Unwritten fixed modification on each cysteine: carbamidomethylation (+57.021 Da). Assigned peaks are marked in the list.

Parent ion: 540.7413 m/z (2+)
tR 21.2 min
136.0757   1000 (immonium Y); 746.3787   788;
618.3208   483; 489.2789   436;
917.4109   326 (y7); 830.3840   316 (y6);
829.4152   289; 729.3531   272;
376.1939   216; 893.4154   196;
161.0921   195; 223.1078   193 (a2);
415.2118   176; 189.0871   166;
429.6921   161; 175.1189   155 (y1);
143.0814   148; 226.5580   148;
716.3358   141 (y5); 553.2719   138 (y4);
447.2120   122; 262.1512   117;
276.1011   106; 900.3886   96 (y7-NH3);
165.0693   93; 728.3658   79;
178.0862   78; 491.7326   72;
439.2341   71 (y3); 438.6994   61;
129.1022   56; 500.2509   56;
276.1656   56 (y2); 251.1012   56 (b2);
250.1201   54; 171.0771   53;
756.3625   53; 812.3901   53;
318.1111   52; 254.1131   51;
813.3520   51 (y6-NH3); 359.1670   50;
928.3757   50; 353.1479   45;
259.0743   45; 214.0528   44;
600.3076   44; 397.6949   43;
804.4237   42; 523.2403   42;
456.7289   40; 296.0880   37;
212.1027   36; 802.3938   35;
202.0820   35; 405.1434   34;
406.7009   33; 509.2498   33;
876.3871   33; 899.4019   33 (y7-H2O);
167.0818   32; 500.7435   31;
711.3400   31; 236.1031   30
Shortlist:
* YSNYNYTR [confident]
Calculated monoisotopic mass: 1079.4672 Da | Error: +0.8 ppm | Cleavages seen: 7 of 7 | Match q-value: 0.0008 | Residues the ladder does not order: none

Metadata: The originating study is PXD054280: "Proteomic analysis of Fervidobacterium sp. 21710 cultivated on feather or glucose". Experimental condition: organism: Fervidobacterium sp; strain: DSM 21710; genome: CP126500. Digestion of the proteins employed trypsin. Instrument used: Orbitrap Exploris 480.